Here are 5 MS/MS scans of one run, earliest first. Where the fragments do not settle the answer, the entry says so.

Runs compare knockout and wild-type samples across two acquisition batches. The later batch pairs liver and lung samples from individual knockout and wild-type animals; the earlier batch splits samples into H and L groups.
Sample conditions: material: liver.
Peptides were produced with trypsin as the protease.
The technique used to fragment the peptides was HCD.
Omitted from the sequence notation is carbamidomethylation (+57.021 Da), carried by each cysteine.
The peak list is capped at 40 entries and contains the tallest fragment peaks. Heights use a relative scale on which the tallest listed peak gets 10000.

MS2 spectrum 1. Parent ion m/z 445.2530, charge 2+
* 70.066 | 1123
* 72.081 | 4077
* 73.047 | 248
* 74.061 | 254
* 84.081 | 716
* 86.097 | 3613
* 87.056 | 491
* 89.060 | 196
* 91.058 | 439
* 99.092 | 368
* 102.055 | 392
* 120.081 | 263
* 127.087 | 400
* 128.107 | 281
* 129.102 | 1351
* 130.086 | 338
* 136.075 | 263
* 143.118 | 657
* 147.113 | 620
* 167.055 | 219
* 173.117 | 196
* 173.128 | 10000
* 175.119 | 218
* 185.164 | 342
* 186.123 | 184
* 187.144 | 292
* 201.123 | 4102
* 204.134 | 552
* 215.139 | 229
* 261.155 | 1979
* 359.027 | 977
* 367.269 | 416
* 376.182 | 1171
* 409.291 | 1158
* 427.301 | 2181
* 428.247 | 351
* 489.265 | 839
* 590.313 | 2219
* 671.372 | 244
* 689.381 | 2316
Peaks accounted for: 147.113: y1 +K, 204.134: y2 +G, 261.155: y3 +G, 376.182: y4 +D, 489.265: y5 +L, 590.313: y6 +T, 689.381: y7 +V, 201.123: b2 +SL, 129.102: y1-18, 130.086: y1-17, 186.123: y2-18, 671.372: y7-18, 173.128: a2, 187.144: TL-28 internal, 215.139: TL internal, 72.081: imm(V), 74.061: imm(T), 84.081: imm(K-17), 86.097: imm(L/I)
Candidates, best first:
1) SLVTLDGGK (0.98)
Formula: C38H68N10O14
Bonds covered: 7 of 8
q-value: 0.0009

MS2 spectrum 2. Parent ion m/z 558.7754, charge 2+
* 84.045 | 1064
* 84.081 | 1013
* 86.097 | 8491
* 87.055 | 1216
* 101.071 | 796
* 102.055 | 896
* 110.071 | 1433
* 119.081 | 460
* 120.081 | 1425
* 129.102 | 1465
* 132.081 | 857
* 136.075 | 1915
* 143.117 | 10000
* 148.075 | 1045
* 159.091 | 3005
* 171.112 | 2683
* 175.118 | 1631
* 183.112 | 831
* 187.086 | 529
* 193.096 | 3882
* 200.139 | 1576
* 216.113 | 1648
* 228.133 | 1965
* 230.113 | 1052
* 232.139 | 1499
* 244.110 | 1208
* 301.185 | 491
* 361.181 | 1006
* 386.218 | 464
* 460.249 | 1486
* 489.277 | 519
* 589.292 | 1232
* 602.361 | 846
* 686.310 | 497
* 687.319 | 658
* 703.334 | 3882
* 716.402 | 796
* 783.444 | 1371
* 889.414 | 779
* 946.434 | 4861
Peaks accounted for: 175.118: y1 +R, 232.139: y2 +G, 361.181: y3 +E, 460.249: y4 +V, 589.292: y5 +E, 703.334: y6 +N, 889.414: y7 +W, 946.434: y8 +G, 171.112: b2 +AV, 228.133: b3 +G, 686.310: y6-17, 143.117: a2, 200.139: a3, 84.045: imm(E-18), 87.055: imm(N), 102.055: imm(E), 159.091: imm(W)
Candidates, best first:
1) AVGWNEVEGR (0.99)
Formula: C48H73N15O16
Bonds covered: 8 of 9
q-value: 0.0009

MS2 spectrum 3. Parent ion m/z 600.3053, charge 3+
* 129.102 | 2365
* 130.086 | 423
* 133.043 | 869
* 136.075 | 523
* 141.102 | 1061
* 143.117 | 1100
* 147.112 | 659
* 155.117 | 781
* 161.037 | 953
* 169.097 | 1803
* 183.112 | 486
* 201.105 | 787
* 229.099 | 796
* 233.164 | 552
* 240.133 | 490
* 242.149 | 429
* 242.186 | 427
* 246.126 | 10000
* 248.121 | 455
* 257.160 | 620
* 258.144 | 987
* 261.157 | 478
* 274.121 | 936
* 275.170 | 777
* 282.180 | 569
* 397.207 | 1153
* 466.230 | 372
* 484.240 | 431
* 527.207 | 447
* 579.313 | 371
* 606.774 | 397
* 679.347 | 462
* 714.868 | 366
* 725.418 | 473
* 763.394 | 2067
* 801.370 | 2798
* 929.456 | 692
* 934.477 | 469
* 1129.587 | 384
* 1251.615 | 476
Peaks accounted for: 147.112: y1 +K, 275.170: y2 +Q, 801.370: y7, 1129.587: y10 +SLK, 679.347: y12^2 +LD, 714.868: y13^2 +A, 763.394: y14^2 +P, 274.121: b2 +CI, 129.102: y1-18, 130.086: y1-17, 257.160: y2-18, 258.144: y2-17, 133.043: a1, 246.126: a2, 141.102: PA-28 internal, 169.097: PA internal, 242.186: LK internal, 282.180: IPA internal, 397.207: PALD internal, 484.240: PALDS internal, 527.207: PANED internal
Candidates, best first:
1) CIPALDSLKPANEDQK (0.99)
Formula: C76H127N21O27S
Bonds covered: 7 of 15
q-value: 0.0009

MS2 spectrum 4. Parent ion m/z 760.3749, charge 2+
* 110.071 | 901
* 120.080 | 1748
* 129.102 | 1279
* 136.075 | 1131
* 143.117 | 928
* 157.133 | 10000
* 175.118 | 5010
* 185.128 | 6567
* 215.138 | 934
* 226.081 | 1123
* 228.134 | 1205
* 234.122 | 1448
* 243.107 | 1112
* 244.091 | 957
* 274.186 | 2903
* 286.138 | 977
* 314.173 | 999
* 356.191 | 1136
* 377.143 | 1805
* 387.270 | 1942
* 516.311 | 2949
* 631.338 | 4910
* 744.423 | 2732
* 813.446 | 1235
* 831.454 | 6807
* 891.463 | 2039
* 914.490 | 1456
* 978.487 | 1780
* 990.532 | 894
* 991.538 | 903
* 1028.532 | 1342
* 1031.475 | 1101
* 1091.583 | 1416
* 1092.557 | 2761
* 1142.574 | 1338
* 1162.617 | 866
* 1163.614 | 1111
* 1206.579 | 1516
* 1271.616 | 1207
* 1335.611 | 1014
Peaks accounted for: 175.118: y1 +R, 274.186: y2 +V, 387.270: y3 +I, 516.311: y4 +E, 631.338: y5 +D, 744.423: y6 +L, 831.454: y7 +S, 978.487: y8 +M[Oxidation], 1206.579: y10 +NN, 1335.611: y11 +E, 185.128: b2 +AL, 314.173: b3 +E, 813.446: y7-18, 914.490: y8-64, 1028.532: y9-64, 1142.574: y10-64, 1271.616: y11-64, 157.133: a2, 226.081: EN-18 internal, 244.091: EN internal
Candidates, best first:
1) ALENNM[Oxidation]SLDEIVR (0.99)
Formula: C62H106N18O24S
Bonds covered: 10 of 12
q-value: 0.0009

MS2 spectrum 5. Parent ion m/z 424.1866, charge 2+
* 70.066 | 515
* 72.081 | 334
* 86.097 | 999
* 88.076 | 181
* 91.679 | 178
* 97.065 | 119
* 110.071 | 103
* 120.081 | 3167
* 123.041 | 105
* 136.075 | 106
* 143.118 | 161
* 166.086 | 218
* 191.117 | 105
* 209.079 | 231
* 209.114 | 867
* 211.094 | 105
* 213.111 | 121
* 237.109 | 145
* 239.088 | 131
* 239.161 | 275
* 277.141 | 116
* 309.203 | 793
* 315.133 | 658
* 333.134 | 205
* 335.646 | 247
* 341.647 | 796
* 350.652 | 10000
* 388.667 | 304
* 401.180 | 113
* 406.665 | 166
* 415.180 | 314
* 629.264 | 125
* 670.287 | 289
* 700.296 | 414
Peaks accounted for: nothing assigned
Candidates, best first: unassigned